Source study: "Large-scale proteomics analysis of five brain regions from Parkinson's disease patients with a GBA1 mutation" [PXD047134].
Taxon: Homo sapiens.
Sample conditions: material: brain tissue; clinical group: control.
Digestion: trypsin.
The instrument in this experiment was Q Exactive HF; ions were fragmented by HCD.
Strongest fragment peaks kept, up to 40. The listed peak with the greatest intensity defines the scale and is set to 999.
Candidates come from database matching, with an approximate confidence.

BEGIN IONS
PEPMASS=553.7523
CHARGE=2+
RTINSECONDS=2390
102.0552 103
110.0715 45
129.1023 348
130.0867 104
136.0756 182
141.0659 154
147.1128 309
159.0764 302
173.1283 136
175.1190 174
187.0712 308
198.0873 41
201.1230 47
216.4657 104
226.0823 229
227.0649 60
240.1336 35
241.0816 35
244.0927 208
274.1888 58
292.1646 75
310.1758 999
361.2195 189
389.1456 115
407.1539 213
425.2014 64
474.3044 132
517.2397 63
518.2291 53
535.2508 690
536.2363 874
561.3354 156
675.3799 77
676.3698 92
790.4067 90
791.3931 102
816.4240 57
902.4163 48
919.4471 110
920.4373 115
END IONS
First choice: GEEDN[+0.9840]SLSVR - fairly high, 90%
Molecular formula: C43H71N13O21
Calculated monoisotopic mass: 1105.4887 Da
Explained intensity: 24%
Bond coverage: 8 of 9
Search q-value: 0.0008
Protein match: CD82 antigen (CD82, P27701)
Location: 180-189
Protein's organism: Homo sapiens
Observed mass: 1105.490 Da
Identified fragments: 102.0552 Imm-E; 159.0764 a2; 175.1190 y1; 187.0712 b2; 274.1888 y2; 361.2195 y3; 474.3044 y4; 561.3354 y5; 676.3698 y6; 791.3931 y7; 902.4163 y8-H2O; 920.4373 y8